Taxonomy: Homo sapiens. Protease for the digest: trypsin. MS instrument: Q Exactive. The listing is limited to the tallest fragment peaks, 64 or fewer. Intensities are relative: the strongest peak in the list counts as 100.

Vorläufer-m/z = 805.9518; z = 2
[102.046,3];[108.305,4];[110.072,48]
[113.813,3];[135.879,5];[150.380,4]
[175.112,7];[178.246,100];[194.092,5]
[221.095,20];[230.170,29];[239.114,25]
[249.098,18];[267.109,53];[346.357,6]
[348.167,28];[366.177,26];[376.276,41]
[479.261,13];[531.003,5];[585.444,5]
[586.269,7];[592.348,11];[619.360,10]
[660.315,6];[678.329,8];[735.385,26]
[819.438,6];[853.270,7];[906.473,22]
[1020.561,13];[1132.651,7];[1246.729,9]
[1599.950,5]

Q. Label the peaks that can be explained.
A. {"y1 +K[+229.1629]": 376.276, "y3 +QD": 619.360, "y5 +AE": 819.438, "y6 +S": 906.473, "y8 +LI": 1132.651, "b2 +HE": 267.109, "b3 +V": 366.177, "b4 +L": 479.261, "b5 +L": 592.348, "b2-H2O": 249.098, "b3-H2O": 348.167, "a2": 239.114, "H immonium": 110.072, "intact tag": 230.170}

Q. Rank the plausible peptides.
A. HEVLLISAEQDK[+229.1629]
Certainty: confident
Could also be: none found

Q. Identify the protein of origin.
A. Vigilin (HDLBP, Q00341), residues 210 to 221.

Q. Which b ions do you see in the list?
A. b2, b3, b4 and b5.

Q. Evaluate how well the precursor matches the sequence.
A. By calculation the m/z is 805.9512, which means an error of +0.8 ppm.